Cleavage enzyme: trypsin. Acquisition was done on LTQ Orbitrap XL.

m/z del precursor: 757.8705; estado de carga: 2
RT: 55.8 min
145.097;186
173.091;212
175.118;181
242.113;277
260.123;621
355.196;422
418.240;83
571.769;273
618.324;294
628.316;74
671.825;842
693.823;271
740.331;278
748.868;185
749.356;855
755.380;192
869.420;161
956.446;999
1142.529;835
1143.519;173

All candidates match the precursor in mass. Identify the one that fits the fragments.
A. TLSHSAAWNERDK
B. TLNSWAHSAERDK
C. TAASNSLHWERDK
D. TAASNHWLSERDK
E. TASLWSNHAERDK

Choice E, TASLWSNHAERDK. Per candidate, the matched b and y ions number 1 for A, 2 for B, 3 for C, 3 for D and 11 for E.

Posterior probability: 99%
Annotated peaks: 145.097 [a2], 173.091 [b2], 242.113 [b3-H2O], 260.123 [b3], 355.196 [b4-H2O], 418.240 [y3], 571.769 [y9++], 618.324 [y5], 628.316 [y10++], 671.825 [y11++], 748.868 [prec-H2O++], 749.356 [prec-NH3++], 755.380 [y6], 869.420 [y7], 956.446 [y8], 1142.529 [y9]